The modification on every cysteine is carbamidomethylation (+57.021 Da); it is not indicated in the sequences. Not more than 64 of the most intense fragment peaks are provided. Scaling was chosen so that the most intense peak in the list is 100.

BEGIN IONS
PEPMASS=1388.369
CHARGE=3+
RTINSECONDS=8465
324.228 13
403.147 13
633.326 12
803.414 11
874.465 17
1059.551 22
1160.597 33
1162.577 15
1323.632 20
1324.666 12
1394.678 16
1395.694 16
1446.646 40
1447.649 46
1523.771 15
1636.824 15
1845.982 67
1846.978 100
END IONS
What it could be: {"TDDAIIYTHTDEAPALATASFLPIIQAYTGQAGIEVETR": "90%"}
Modifications: none; Elemental formula: C185H288N46O63; Matched intensity: 81%; Backbone bonds with an ion: 8 of 38; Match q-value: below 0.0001; Precursor neutral mass: 4162.085 Da; Order not shown by the fragments: T1-A4, I5-A13, P14-L22, P23-Q26, A27-Y28, G30-Q31, A32-I34, E35-R39
Peak assignments: y(5) (633.33), y(8) (874.47), y(10) (1059.55), y(11) (1160.60), y(13) (1394.68), y(17) (1845.98), b(4) (403.15), b(13) (1446.65), b(31)-17(2+) (1636.82), internal-LPI (324.23), b(13) isotope (1447.65), y(17) isotope (1846.98)

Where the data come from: The material is from Microbacterium sp. Proteins separated briefly by SDS-PAGE, excised as polyacrylamide bands, trypsin-digested; peptides analysed by nanoLC-MS/MS on a Q Exactive HF with a 180-min gradient. Experimental condition: strain: Viu2A. enzyme=trypsin. Data were collected on Q Exactive HF.